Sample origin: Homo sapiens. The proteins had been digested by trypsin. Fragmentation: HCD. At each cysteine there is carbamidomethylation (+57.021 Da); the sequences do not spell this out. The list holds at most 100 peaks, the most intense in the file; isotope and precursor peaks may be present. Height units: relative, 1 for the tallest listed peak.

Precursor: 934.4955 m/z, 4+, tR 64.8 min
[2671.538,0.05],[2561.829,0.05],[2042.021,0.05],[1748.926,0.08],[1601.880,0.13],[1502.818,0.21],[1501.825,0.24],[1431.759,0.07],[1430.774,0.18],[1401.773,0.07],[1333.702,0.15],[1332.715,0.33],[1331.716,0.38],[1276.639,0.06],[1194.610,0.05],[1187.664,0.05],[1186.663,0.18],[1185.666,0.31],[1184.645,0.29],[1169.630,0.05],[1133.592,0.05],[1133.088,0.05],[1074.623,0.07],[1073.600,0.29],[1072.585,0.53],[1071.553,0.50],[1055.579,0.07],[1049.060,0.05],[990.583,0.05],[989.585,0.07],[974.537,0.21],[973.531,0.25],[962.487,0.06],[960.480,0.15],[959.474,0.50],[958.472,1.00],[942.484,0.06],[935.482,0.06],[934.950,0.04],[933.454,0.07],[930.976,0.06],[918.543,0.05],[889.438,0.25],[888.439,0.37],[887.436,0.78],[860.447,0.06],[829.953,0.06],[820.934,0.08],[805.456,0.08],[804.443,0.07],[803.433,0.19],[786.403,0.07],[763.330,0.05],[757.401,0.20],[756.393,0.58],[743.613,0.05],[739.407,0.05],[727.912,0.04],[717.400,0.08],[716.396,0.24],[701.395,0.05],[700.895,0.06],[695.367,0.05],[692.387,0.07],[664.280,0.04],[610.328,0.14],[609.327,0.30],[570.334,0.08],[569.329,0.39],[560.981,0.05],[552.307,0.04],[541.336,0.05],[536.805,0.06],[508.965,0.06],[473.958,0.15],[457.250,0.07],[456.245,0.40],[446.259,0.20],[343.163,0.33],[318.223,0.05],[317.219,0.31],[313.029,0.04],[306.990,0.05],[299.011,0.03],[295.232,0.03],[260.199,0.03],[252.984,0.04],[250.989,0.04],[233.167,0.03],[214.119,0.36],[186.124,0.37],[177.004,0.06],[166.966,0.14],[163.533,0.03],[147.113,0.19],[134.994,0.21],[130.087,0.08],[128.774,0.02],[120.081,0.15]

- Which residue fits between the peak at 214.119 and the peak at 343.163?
  gap=129.044; residue=glutamate (E); residue mass=129.043

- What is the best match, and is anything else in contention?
  NVELLFSGLVINTAGEMAGAFVAVFLLAMFYEGLK (very strong)

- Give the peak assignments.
  147.11 y1 +K, 260.20 y2 +L, 317.22 y3 +G, 446.26 y4 +E, 609.33 y5 +Y, 756.39 y6 +F, 887.44 y7 +M, 958.47 y8 +A, 1071.55 y9 +L, 1184.65 y10 +L, 1331.72 y11 +F, 1430.77 y12 +V, 1501.83 y13 +A, 214.12 b2 +NV, 343.16 b3 +E, 456.25 b4 +L, 569.33 b5 +L, 716.40 b6 +F, 803.43 b7 +S, 860.45 b8 +G, 973.53 b9 +L, 1072.59 b10 +V, 1185.67 b11 +I, 130.09 y1-NH3, 552.31 b5-NH3, 786.40 b7-NH3, 1055.58 b10-NH3, 186.12 a2, 541.34 a5, 120.08 immonium F, 318.22 y3 isotope, 457.25 b4 isotope, 570.33 b5 isotope, 610.33 y5 isotope, 717.40 b6 isotope, 757.40 y6 isotope, 804.44 b7 isotope, 888.44 y7 isotope, 889.44 y7 2nd isotope, 959.47 y8 isotope, 960.48 y8 2nd isotope, 974.54 b9 isotope, 1186.66 b11 isotope, 1187.66 b11 2nd isotope, 1332.72 y11 isotope, 1502.82 y13 isotope

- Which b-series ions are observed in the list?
  b2, b3, b4, b5, b6, b7, b8, b9, b10 and b11.

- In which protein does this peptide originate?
  High affinity copper uptake protein 1 (SLC31A1, O15431), residues 53 to 87.